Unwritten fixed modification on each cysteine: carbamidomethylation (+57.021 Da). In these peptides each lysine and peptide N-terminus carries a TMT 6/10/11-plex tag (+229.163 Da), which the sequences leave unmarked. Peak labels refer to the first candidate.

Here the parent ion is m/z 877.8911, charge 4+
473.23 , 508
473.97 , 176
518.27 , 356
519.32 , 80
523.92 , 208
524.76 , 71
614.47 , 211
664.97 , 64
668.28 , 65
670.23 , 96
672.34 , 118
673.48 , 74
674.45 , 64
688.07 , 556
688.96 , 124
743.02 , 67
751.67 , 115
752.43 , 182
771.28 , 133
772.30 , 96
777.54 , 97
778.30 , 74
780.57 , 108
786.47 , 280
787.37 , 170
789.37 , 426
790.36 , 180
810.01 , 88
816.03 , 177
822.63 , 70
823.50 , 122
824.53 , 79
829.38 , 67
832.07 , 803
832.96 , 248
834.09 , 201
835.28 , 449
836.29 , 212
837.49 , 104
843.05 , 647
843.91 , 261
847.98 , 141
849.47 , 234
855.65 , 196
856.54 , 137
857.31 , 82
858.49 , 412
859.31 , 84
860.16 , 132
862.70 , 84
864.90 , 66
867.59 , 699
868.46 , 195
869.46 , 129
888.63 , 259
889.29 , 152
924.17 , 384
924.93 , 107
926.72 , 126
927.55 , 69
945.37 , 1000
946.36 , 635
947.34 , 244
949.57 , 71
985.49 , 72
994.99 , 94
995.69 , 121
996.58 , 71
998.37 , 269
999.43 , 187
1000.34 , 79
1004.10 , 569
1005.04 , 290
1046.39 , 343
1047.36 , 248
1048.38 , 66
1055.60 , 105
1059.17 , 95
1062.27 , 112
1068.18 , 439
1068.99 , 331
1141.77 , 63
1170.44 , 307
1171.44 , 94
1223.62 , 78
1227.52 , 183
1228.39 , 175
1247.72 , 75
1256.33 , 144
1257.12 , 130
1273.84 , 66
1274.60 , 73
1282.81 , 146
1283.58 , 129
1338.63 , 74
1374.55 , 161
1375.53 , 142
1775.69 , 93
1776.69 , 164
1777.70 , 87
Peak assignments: 945.37 y7; 473.23 y7(2+); 1046.39 y8 +T; 523.92 y8(2+); 867.59 y15(2+); 924.17 y16(2+) +I; 1004.10 y17(2+) +C; 1068.18 y18(2+) +Q; 1141.77 y19(2+) +F; 1256.33 y22(2+) +GDG; 518.27 b2 +CQ; 672.34 b4 +PG; 835.28 b5 +Y; 998.37 b6 +Y; 1170.44 b8 +GD; 1374.55 b10 +GF; 1775.69 b13 +QCI; 1282.81 b21(2+); 670.23 y5-18; 858.49 y15-18(2+); 985.49 b15-18(2+); 1227.52 b9 or y21(2+); 519.32 b2 M+1; 836.29 b5 M+1; 946.36 y7 M+1; 999.43 b6 M+1; 1047.36 y8 M+1; 1171.44 b8 M+1; 1375.53 b10 M+1
Matches:
  CQPGYYGDGFQCIPDSTSSLTPCEQQQR | 0.99
PTMs: only the fixed ones
Chemical formula: C144[13C]4H223N40[15N]O52S3
Calculated mass: 3507.5332 Da
Error: +0.6 ppm
Explained intensity: 44%
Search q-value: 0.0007
Protein: Nidogen-2 (NID2, Q14112)
Organism: Homo sapiens
Neutral mass: 3507.535 Da
Residues whose order the peaks leave open: C1-Q2, P3-G4, G7-D8, P14-L20, P22-R28

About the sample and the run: Sample: Homo sapiens. Digestion enzyme: trypsin. Mass spectrometer Orbitrap Fusion, fragmentation CID. Expect fragment mass errors of up to 0.5 m/z.